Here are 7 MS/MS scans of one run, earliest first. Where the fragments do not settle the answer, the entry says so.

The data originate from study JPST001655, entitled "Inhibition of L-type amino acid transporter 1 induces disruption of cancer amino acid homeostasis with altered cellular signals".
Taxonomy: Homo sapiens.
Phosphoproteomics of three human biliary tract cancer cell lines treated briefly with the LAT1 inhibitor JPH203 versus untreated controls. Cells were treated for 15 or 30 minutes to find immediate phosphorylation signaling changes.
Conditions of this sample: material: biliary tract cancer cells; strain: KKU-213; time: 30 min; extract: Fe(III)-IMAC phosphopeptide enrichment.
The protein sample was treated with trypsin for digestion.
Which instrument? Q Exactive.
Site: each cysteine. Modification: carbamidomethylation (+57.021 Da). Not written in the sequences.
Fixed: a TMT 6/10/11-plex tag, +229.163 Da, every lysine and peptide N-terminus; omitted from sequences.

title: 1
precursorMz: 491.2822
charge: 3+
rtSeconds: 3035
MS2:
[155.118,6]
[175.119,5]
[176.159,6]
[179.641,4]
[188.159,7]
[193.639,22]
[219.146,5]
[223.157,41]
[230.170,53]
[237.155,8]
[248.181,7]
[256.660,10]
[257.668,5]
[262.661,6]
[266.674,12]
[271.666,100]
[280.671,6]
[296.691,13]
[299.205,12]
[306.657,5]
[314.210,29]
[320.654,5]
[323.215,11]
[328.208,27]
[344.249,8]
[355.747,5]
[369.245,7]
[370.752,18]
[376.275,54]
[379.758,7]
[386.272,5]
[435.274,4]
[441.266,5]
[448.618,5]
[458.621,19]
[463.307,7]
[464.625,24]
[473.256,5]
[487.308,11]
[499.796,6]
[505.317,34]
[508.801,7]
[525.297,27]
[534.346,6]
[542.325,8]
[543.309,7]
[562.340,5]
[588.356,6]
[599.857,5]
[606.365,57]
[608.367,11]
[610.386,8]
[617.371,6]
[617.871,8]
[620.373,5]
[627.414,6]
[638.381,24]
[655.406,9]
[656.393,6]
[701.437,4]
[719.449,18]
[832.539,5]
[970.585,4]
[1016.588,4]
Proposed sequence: RSS[Phospho]LLTEK 95%; else RS[Phospho]SLLTEK 5%
Positional isomers that this scan does not fully resolve.
PTMs: phosphorylation on S3 | Mass error: +2.4 ppm | Backbone bonds with an ion: 7 of 7
Matched peaks for the leading candidate: 271.666 is b3-H3PO4(2+), 606.365 is y3, 376.275 is y1, 230.170 is tag ion, 505.317 is y2, 328.208 is b4-H3PO4(2+), 193.639 is b1(2+), 458.621 is precursor-H3PO4(3+), 719.449 is y4, 487.308 is y2-H2O, 655.406 is b4-H3PO4, 237.155 is b2(2+), 542.325 is b3-H3PO4, 588.356 is y3-H2O, 499.796 is b7-H3PO4(2+), 320.654 is b3(2+), 386.272 is b1, 832.539 is y5, 435.274 is b6-H3PO4(2+), 701.437 is y4-H2O

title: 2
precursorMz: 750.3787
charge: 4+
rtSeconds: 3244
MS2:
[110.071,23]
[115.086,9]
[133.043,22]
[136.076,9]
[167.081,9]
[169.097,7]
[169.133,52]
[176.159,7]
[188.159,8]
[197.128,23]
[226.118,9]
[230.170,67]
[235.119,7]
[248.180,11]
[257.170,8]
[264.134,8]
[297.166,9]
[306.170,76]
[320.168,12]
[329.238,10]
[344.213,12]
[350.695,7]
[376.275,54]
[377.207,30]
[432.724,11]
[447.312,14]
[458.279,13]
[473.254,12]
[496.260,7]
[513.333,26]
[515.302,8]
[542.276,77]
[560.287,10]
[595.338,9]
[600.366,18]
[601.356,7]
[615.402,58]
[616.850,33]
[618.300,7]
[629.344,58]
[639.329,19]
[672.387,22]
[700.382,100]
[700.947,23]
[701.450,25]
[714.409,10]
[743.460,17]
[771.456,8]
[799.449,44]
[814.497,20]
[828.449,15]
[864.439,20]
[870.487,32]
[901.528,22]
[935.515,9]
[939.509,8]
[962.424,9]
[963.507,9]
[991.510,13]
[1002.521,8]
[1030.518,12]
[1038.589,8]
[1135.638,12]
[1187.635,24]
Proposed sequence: VEGNAVACPVSSAQS[Phospho]PPHSAGAPAAK 65%; else VEGNAVACPVS[Phospho]SAQSPPHSAGAPAAK 15%; else VEGNAVACPVSS[Phospho]AQSPPHSAGAPAAK 15%
Positional isomers that this scan does not fully resolve.
Matched peaks for the leading candidate: 700.382 is b5, 230.170 is tag ion, 629.344 is b4, 615.402 is y4, 376.275 is y1, 169.133 is internal PV-CO, 799.449 is b6, 616.850 is y11(2+), 870.487 is b7, 110.071 is immonium H, 197.128 is internal PV, 133.043 is immonium C(cam), 901.528 is y8, 672.387 is a5, 814.497 is y7, 743.460 is y6, 447.312 is y2, 458.279 is b2, 1135.638 is y10, 1030.518 is b8, 329.238 is b1, 226.118 is internal GAP, 515.302 is b3, 1002.521 is a8, 1038.589 is y9, 771.456 is a6, 169.097 is internal AP, 235.119 is internal PH

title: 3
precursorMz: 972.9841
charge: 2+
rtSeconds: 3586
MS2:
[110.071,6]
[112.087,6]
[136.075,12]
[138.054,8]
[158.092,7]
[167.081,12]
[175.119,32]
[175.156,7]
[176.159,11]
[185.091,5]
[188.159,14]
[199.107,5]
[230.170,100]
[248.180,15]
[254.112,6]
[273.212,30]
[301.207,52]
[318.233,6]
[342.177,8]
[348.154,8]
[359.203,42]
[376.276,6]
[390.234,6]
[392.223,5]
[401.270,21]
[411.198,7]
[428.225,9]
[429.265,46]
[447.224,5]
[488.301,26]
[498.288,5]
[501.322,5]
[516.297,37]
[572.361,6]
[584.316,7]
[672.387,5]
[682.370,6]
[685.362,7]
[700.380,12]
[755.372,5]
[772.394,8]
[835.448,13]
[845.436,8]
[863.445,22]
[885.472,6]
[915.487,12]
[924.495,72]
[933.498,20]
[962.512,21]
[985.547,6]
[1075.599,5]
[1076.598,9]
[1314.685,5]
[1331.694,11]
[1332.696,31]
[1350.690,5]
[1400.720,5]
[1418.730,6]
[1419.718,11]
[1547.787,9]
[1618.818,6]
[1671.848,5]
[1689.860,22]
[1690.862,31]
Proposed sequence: AQSPSYVISTGVS[Phospho]PSR 99%
PTMs: phosphorylation on S13 | Mass error: -1.0 ppm | Backbone bonds with an ion: 9 of 15
Matched peaks: 230.170 is tag ion, 301.207 is b1, 429.265 is b2, 359.203 is y3, 516.297 is b3, 175.119 is y1, 273.212 is a1, 488.301 is a3, 863.445 is b6, 401.270 is a2, 962.512 is b7, 835.448 is a6, 167.081 is internal SP-H2O, 700.380 is b5, 136.075 is immonium Y, 1331.694 is y13-H3PO4, 428.225 is y4-H3PO4, 348.154 is internal PSY, 342.177 is y3-NH3, 772.394 is y8-H3PO4, 845.436 is b6-H2O, 584.316 is y6-H3PO4, 158.092 is y1-NH3, 685.362 is y7-H3PO4, 1418.730 is y14-H3PO4, 112.087 is immonium R-NH3, 682.370 is b5-H2O, 885.472 is y9-H3PO4, 1075.599 is b8, 498.288 is b3-H2O, 447.224 is internal PSYV, 672.387 is a5, 185.091 is internal SP

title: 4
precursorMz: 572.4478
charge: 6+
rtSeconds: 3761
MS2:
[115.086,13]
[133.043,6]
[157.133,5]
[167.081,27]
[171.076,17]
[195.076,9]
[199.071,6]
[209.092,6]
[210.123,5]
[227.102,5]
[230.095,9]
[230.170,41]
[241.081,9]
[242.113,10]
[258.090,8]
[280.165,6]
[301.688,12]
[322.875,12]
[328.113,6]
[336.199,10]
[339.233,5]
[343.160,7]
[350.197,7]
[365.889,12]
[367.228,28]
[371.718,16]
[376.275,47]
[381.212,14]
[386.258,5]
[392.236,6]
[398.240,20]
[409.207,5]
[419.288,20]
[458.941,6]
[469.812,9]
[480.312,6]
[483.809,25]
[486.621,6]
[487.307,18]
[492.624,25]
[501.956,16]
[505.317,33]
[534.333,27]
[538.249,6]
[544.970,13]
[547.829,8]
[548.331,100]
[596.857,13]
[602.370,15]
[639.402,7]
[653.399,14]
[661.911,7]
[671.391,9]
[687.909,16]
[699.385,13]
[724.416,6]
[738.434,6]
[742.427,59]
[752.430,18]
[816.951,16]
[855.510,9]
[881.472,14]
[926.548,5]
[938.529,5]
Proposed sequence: HIKEEPLS[Phospho]EEEPCTSTAIAS[Phospho]PEK 99%
PTMs: phosphorylation on S8 and phosphorylation on S20 | Mass error: -0.0 ppm | Backbone bonds with an ion: 10 of 22
Matched peaks: 548.331 is b5(2+), 742.427 is y5-H3PO4, 376.275 is y1, 230.170 is tag ion, 505.317 is y2, 367.228 is b1, 483.809 is b4(2+), 398.240 is b6(3+), 419.288 is b3(2+), 487.307 is y2-H2O, 752.430 is b9-H3PO4(2+), 687.909 is b8-H3PO4(2+), 816.951 is b10-H3PO4(2+), 371.718 is y5-H3PO4(2+), 602.370 is y3, 653.399 is b7(2+), 881.472 is b11-H3PO4(2+), 596.857 is b6(2+), 365.889 is b5(3+), 322.875 is b4(3+), 301.688 is y3(2+), 336.199 is y4-H3PO4(2+), 671.391 is y4-H3PO4, 855.510 is y6-H3PO4, 230.095 is internal PC-CO, 258.090 is internal PC, 133.043 is immonium C(cam), 209.092 is internal EP-H2O, 480.312 is b2, 926.548 is y7-H3PO4, 339.233 is a1, 227.102 is internal EP

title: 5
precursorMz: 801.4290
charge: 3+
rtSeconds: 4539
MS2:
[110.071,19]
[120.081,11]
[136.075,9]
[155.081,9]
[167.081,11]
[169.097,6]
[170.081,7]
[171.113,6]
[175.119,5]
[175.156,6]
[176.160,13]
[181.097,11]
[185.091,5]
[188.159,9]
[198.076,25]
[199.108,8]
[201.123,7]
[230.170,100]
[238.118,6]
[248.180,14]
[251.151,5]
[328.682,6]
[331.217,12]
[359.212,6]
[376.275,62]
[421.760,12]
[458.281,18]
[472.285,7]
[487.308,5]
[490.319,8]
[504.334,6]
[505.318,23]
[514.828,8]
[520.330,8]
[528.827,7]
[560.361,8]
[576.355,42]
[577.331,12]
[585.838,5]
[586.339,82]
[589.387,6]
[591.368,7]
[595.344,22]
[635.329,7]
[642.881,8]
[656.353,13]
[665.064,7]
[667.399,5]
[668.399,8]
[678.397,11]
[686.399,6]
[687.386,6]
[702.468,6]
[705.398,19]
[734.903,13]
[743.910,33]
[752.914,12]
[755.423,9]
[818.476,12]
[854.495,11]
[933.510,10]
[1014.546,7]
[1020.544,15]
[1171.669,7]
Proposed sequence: EKGS[Phospho]TLDLSDLEAEK 95%
PTMs: phosphorylation on S4 | Mass error: +2.2 ppm | Backbone bonds with an ion: 9 of 14
Matched peaks: 230.170 is tag ion, 586.339 is b7-H3PO4(2+), 376.275 is y1, 576.355 is y3, 743.910 is b10-H3PO4(2+), 505.318 is y2, 705.398 is y4, 1020.544 is y7, 818.476 is y5, 421.760 is b4-H3PO4(2+), 331.217 is a1, 933.510 is y6, 642.881 is b8-H3PO4(2+), 528.827 is b6-H3PO4(2+), 472.285 is b5-H3PO4(2+), 201.123 is internal LS, 635.329 is b7(2+), 1171.669 is b7-H3PO4, 686.399 is b9-H3PO4(2+), 687.386 is y4-H2O, 359.212 is b1, 487.308 is y2-H2O

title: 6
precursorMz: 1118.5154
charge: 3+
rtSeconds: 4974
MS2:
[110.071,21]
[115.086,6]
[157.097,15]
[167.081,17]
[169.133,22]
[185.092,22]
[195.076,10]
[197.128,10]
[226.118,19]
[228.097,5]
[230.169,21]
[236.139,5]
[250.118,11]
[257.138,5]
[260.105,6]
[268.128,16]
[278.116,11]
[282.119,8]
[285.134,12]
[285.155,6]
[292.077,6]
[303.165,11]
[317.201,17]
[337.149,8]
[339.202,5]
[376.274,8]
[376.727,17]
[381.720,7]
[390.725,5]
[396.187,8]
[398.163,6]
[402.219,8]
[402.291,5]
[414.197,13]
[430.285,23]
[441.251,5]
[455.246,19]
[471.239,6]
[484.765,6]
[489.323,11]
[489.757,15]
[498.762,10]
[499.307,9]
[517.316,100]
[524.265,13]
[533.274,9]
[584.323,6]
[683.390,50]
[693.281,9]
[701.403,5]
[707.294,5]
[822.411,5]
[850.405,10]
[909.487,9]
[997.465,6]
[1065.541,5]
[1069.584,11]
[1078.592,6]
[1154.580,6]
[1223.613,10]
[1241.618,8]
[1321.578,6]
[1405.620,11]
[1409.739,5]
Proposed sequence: SLSPS[Phospho]PESSASPVPSTQPQLTEGSHFMCV 85%
PTMs: phosphorylation on S5 | Mass error: +1.4 ppm | Backbone bonds with an ion: 6 of 28
Matched peaks: 517.316 is b3, 683.390 is b5-H3PO4, 430.285 is b2, 110.071 is immonium H, 230.169 is tag ion, 317.201 is b1, 414.197 is internal PSTQ, 489.323 is a3, 278.116 is y2, 1405.620 is y12, 499.307 is b3-H2O, 693.281 is y5, 909.487 is b7-H3PO4, 1241.618 is b11-H3PO4, 282.119 is internal GSH, 260.105 is y2-H2O, 1154.580 is b10-H3PO4, 1321.578 is b11-H2O, 402.291 is a2, 339.202 is internal PQL

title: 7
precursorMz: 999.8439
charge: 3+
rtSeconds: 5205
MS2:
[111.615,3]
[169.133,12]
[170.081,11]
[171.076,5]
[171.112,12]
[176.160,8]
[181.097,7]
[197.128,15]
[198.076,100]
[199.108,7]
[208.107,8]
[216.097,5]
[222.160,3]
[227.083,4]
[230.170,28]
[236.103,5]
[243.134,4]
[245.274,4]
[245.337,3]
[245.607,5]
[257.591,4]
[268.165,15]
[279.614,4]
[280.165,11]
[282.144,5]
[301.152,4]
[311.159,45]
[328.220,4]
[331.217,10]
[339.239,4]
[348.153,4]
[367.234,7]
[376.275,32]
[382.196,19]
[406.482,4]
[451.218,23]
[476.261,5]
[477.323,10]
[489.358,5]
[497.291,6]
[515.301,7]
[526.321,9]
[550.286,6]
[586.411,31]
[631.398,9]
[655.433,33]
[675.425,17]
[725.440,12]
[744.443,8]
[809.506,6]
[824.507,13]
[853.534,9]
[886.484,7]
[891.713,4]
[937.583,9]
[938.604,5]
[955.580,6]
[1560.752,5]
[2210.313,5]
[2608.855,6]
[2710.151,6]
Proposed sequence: TPSPLVLEGTIEQSS[Phospho]PPLS[Phospho]PTTK 60%; else TPSPLVLEGT[Phospho]IEQSSPPLS[Phospho]PTTK 15%; else TPSPLVLEGTIEQS[Phospho]SPPLS[Phospho]PTTK 15%
Positional isomers that this scan does not fully resolve.
Matched peaks for the leading candidate: 376.275 is y1, 230.170 is tag ion, 675.425 is y4, 824.507 is b6, 725.440 is b5, 477.323 is y2, 331.217 is b1, 526.321 is y8-H3PO4(2+), 937.583 is b7, 744.443 is y5-H3PO4, 515.301 is b3, 497.291 is b3-H2O